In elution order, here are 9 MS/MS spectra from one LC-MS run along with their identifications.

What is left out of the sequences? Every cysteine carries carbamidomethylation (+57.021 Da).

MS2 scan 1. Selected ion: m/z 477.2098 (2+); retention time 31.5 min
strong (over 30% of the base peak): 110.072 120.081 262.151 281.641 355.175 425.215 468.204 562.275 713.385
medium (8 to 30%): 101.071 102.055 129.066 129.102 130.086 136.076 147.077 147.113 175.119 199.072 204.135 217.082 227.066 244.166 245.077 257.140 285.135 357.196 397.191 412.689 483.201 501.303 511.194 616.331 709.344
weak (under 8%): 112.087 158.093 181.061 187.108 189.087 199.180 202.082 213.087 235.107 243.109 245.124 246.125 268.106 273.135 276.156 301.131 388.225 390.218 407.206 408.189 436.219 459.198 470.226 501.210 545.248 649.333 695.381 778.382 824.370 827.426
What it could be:
  EDFHYSR [99%]
PTMs: none | Precursor error: +1.2 ppm | Species: Bombyx mori | Residues whose order the peaks leave open: none
Annotation: 175.119 (y1), 262.151 (y2), 425.215 (y3), 562.275 (y4), 281.641 (y4^2), 709.344 (y5), 355.175 (y5^2), 824.370 (y6), 412.689 (y6^2), 245.077 (b2), 158.093 (y1-NH3), 245.124 (y2-NH3), 407.206 (y3-H2O), 408.189 (y3-NH3), 545.248 (y4-NH3), 227.066 (b2-H2O), 511.194 (b4-H2O), 102.055 (a1), 217.082 (a2), 468.204 (precursor-H2O^2), 257.140 (int(FH-CO)), 273.135 (int(HY-CO)), 285.135 (int(FH)), 301.131 (int(HY)), 110.072 (immonium H), 112.087 (immonium R-NH3), 120.081 (immonium F), 136.076 (immonium Y)

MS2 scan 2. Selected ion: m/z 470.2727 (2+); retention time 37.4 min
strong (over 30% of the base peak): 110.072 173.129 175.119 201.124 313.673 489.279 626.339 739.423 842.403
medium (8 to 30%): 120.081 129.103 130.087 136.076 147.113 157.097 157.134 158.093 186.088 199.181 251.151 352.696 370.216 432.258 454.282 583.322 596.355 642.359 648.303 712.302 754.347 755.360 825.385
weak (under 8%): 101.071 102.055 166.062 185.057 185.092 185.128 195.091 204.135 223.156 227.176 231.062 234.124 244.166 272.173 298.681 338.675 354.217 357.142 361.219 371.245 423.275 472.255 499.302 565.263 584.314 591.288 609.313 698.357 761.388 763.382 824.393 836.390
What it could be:
  SLLHGASVR [99%]
PTMs: none | Precursor error: +1.2 ppm | Residues whose order the peaks leave open: S1-L2, S7-V8
Annotation: 175.119 (y1), 361.219 (y3), 432.258 (y4), 489.279 (y5), 626.339 (y6), 313.673 (y6^2), 739.423 (y7), 370.216 (y7^2), 201.124 (b2), 158.093 (y1-NH3), 472.255 (y5-NH3), 609.313 (y6-NH3), 173.129 (a2), 199.181 (int(LL-CO)), 223.156 (int(LH-CO)), 227.176 (int(LL)), 251.151 (int(LH)), 110.072 (immonium H)

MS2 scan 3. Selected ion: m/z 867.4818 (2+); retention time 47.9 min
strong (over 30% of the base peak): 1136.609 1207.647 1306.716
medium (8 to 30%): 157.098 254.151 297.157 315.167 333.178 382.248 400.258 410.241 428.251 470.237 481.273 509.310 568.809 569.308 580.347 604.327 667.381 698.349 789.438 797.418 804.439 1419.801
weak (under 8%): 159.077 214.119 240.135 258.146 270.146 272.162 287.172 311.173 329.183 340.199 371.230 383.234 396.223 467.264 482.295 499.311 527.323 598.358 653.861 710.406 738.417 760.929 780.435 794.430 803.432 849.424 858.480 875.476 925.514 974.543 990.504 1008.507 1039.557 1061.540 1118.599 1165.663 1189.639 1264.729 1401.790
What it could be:
  GVGTIVAPNKVEVHGEK [99%]
PTMs: none | Precursor error: +1.1 ppm | Species: Bombyx mori | Residues whose order the peaks leave open: G1-V2, G15-E16
Annotation: 333.178 (y3), 470.237 (y4), 569.308 (y5), 698.349 (y6), 797.418 (y7), 925.514 (y8), 1039.557 (y9), 1136.609 (y10), 568.809 (y10^2), 1207.647 (y11), 604.327 (y11^2), 1306.716 (y12), 653.861 (y12^2), 1419.801 (y13), 710.406 (y13^2), 760.929 (y14^2), 789.438 (y15^2), 157.098 (b2), 214.119 (b3), 315.167 (b4), 428.251 (b5), 527.323 (b6), 598.358 (b7), 1165.663 (b12), 1264.729 (b13), 1401.790 (b14), 794.430 (b16^2), 258.146 (y2-H2O), 1118.599 (y10-H2O), 1189.639 (y11-H2O), 780.435 (y15-H2O^2), 297.157 (b4-H2O), 410.241 (b5-H2O), 509.310 (b6-H2O), 580.347 (b7-H2O), 287.172 (a4), 400.258 (a5), 858.480 (precursor-H2O^2), 159.077 (int(GT)), 254.151 (int(GTI-H2O)), 272.162 (int(GTI)), 340.199 (int(PNK)), 371.230 (int(VGTI)), 667.381 (int(PNKVEV))

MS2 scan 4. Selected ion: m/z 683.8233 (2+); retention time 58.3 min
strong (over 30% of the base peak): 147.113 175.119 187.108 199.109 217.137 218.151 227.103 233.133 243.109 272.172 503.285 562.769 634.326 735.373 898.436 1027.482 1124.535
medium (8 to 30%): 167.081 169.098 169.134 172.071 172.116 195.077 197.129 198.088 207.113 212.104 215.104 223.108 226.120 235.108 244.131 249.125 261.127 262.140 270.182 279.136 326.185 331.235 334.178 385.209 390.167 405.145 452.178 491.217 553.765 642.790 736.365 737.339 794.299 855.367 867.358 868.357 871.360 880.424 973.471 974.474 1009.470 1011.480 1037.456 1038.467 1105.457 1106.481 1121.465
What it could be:
  AGNPEYTMGDIAK [99%]
PTMs: none | Precursor error: +6.3 ppm | Residues whose order the peaks leave open: A1-N3, G9-D10
Annotation: 147.113 (y1), 218.151 (y2), 331.235 (y3), 503.285 (y5), 634.326 (y6), 735.373 (y7), 898.436 (y8), 1027.482 (y9), 1124.535 (y10), 562.769 (y10^2), 243.109 (b3), 880.424 (y8-H2O), 1009.470 (y9-H2O), 553.765 (y10-H2O^2), 452.178 (b5-NH3), 172.071 (int(GN)), 199.109 (int(PE-CO)), 212.104 (int(NP)), 227.103 (int(PE)), 390.167 (int(PEY)), 405.145 (int(TMGD)), 491.217 (int(PEYT))

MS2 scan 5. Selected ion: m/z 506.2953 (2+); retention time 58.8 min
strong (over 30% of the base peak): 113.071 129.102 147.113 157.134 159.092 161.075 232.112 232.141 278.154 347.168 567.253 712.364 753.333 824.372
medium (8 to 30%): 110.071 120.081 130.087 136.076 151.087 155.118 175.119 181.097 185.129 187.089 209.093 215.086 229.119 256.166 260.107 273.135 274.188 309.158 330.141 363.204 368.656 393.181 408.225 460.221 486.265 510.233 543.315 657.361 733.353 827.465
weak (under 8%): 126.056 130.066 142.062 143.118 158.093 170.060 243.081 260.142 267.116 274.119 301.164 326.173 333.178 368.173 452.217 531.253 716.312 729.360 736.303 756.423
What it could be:
  AIAVNPIDAK [90%]
PTMs: none | Precursor error: +0.0 ppm | Species: Bombyx mori | Residues whose order the peaks leave open: A1-I2, P6-I7, D8-A9
Annotation: 147.113 (y1), 333.178 (y3), 543.315 (y5), 657.361 (y6), 756.423 (y7), 827.465 (y8), 185.129 (b2), 256.166 (b3), 129.102 (y1-H2O), 130.087 (y1-NH3), 157.134 (a2)

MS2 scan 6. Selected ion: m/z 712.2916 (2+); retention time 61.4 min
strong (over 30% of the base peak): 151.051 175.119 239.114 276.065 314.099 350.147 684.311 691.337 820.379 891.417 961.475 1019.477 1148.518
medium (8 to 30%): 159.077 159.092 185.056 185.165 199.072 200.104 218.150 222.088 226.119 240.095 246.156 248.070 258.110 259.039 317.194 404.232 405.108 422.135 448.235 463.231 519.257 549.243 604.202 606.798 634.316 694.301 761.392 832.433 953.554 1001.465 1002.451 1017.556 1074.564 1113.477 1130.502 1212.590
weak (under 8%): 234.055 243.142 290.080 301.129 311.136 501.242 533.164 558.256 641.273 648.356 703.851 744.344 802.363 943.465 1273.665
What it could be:
  DCEQAEGWMAAR [99%]
PTMs: only the fixed ones | Precursor error: +2.1 ppm | Residues whose order the peaks leave open: D1-C2
Annotation: 175.119 (y1), 246.156 (y2), 317.194 (y3), 448.235 (y4), 634.316 (y5), 691.337 (y6), 820.379 (y7), 891.417 (y8), 1019.477 (y9), 1148.518 (y10), 276.065 (b2), 405.108 (b3), 533.164 (b4), 604.202 (b5), 802.363 (y7-H2O), 1001.465 (y9-H2O), 1002.451 (y9-NH3), 1130.502 (y10-H2O), 248.070 (a2), 200.104 (int(QA)), 258.110 (int(EQ)), 290.080 (int(CE)), 159.092 (immonium W)

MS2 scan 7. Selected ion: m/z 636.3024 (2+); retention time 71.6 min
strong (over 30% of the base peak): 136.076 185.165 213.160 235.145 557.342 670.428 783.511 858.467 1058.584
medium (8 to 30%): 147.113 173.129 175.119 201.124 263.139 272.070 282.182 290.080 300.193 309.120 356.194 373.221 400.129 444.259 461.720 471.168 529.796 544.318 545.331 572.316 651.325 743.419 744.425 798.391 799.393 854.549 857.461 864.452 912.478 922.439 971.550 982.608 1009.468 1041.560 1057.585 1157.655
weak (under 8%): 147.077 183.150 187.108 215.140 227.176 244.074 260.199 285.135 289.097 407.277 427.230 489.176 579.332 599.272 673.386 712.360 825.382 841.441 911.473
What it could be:
  YVSPDEGFMVK [90%]
PTMs: none | Precursor error: -0.1 ppm | Species: Bombyx mori | Residues whose order the peaks leave open: Y1-V2, D5-V10
Annotation: 147.113 (y1), 825.382 (y7), 922.439 (y8), 461.720 (y8^2), 1009.468 (y9), 263.139 (b2), 235.145 (a2), 136.076 (immonium Y)
Apparently also in the isolation window: ECQALILAPTR (2+), giving 175.119 (y1), 290.080 (b2), 373.221 (y3), 444.259 (y4), 489.176 (b4), 557.342 (y5), 670.428 (y6), 783.511 (y7), 854.549 (y8), 982.608 (y9)

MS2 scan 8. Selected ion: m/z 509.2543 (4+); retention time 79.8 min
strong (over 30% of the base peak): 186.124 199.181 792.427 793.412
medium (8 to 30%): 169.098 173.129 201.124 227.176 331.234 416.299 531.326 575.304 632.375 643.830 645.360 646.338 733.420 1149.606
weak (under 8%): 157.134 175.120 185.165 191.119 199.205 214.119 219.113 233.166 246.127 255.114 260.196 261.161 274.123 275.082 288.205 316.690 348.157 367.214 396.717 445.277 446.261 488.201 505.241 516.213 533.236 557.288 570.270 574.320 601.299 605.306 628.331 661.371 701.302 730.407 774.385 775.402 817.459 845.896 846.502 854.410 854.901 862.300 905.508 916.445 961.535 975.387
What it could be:
  NVLCNFHGMDLTTDKLR [99%]
PTMs: only the fixed ones | Precursor error: +2.9 ppm | Species: Bombyx mori | Residues whose order the peaks leave open: N1-V2, N5-F6, G8-M9
Annotation: 175.120 (y1), 288.205 (y2), 416.299 (y3), 531.326 (y4), 632.375 (y5), 316.690 (y5^2), 733.420 (y6), 367.214 (y6^2), 846.502 (y7), 961.535 (y8), 1149.606 (y10), 575.304 (y10^2), 643.830 (y11^2), 774.385 (y13^2), 854.410 (y14^2), 214.119 (b2), 845.896 (y14-NH3^2), 186.124 (a2)
Apparently also in the isolation window: LIFAENAIK (2+), giving 227.176 (b2), 260.196 (y2), 331.234 (y3), 445.277 (y4), 574.320 (y5), 645.360 (y6), 792.427 (y7), 905.508 (y8)

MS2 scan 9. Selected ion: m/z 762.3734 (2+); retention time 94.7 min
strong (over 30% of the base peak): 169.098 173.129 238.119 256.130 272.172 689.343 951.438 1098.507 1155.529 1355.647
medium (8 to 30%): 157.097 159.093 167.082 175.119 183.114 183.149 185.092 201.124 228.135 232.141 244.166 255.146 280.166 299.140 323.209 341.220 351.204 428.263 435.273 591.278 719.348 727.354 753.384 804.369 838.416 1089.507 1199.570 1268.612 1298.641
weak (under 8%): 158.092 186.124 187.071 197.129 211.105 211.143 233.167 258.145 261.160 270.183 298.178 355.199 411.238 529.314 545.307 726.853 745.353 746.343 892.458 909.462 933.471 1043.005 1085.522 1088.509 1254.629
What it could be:
  APSIGFFDCTPVGR [99%]
PTMs: only the fixed ones | Precursor error: +5.5 ppm | Residues whose order the peaks leave open: P11-V12
Annotation: 175.119 (y1), 232.141 (y2), 428.263 (y4), 529.314 (y5), 689.343 (y6), 804.369 (y7), 951.438 (y8), 1098.507 (y9), 1155.529 (y10), 1268.612 (y11), 1355.647 (y12), 726.853 (y13^2), 169.098 (b2), 256.130 (b3), 158.092 (y1-NH3), 411.238 (y4-NH3), 238.119 (b3-H2O), 351.204 (b4-H2O), 228.135 (a3), 157.097 (int(VG)), 167.082 (int(PS-H2O)), 173.129 (int(SI-CO)), 183.114 (int(SI-H2O)), 185.092 (int(PS)), 197.129 (int(PV)), 201.124 (int(SI)), 258.145 (int(SIG)), 280.166 (int(PSI-H2O)), 298.178 (int(PSI)), 355.199 (int(PSIG)), 727.354 (y13^2 iso1)

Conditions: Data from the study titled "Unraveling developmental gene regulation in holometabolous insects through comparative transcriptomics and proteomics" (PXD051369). The sample was prepared from Bombyx mori. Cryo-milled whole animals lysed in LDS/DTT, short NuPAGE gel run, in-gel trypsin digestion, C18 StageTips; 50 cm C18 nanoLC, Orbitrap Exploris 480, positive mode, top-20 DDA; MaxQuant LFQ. Sample details: material: whole animal; time: pupa, day 3 post-pupation; stage: pupa. Enzymatic digestion was performed using trypsin. Fragment spectra were generated by HCD and measured on Orbitrap Exploris 480.